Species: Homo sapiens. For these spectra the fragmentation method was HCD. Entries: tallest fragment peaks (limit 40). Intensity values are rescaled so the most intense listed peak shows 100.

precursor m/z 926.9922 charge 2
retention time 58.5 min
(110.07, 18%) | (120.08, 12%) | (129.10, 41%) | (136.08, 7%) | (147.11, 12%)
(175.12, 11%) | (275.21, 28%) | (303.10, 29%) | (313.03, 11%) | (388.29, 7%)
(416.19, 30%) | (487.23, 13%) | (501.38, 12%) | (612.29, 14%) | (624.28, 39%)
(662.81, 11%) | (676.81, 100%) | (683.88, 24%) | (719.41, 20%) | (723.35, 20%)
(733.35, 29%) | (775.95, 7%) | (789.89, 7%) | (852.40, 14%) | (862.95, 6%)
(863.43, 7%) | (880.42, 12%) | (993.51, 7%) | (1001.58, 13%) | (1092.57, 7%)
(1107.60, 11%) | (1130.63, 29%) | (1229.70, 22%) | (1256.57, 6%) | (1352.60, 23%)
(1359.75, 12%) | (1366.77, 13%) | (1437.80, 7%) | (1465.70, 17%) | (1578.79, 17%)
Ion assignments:
mz,ion
147.11,y(1)
275.21,y(2)
388.29,y(3)
501.38,y(4)
1001.58,y(8)
1130.63,y(9)
1229.70,y(10)
1366.77,y(11)
683.88,y(11)²⁺
1437.80,y(12)
719.41,y(12)²⁺
775.95,y(13)²⁺
303.10,b(2)
416.19,b(3)
487.23,b(4)
624.28,b(5)
723.35,b(6)
852.40,b(7)
612.29,b(10)²⁺
1352.60,b(11)
676.81,b(11)²⁺
1465.70,b(12)
733.35,b(12)²⁺
1578.79,b(13)
789.89,b(13)²⁺
129.10,y(1)-H2O
110.07,imm H
136.08,imm Y
Best hit: (ac)-MELAHVEHYAELLKK 0.99
Modified residues: acetylation on the N-terminus
Formula: C84H133N21O24S
Theoretical neutral mass: 1851.9553 Da
Precursor mass error: +7.8 ppm
Explained intensity: 84%
Bonds covered: 11 of 14
Protein match: Putative protein PTGES3L (PTGES3L, E9PB15)
Precursor neutral mass: 1851.970 Da